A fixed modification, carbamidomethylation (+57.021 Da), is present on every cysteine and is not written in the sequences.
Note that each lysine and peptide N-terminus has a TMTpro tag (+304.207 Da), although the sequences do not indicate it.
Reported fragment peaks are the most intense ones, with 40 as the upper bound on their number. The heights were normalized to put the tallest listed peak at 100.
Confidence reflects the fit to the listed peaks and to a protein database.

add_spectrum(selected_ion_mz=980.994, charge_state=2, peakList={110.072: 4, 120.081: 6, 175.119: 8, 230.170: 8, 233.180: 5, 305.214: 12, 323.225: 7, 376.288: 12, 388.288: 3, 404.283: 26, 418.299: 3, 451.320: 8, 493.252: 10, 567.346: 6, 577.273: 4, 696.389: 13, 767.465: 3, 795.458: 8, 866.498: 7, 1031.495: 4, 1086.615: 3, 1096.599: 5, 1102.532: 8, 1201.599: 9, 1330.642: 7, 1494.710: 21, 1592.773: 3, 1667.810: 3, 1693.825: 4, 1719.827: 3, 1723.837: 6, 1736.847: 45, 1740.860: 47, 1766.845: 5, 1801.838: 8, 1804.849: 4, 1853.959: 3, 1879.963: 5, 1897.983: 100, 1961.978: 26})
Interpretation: VYEVATFYTM(ox)FNR
Conf.: confident, 99%
PTMs: oxidation on M10
Elemental formula: C85[13C]7H134N18[15N]2O25S
Monoisotopic mass: 1959.9725 Da
Backbone bonds with an ion: 6 of 12
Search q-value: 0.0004
Species: Python bivittatus
Measured neutral mass: 1959.973 Da
Order not fixed by the main ion series: T6-N12
Assigned peaks: [(120.081, "immonium F"), (175.119, "y1"), (305.214, "cleaved tag"), (376.288, "a1"), (404.283, "b1"), (567.346, "b2"), (696.389, "b3"), (767.465, "a4"), (795.458, "b4"), (866.498, "b5"), (1031.495, "y8-CH4SO"), (1096.599, "b7-H2O"), (1102.532, "y9-CH4SO"), (1201.599, "y10-CH4SO"), (1330.642, "y11-CH4SO")]

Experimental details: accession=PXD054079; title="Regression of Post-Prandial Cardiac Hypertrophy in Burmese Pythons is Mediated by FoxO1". Species sampled: Python bivittatus. The sample: material: heart ventricle tissue; mixed: pooled feeding timepoints (TMT multiplex). The digestion used trypsin. The data come from Q Exactive HF-X. Note that fragments of known charge are reported as if singly charged.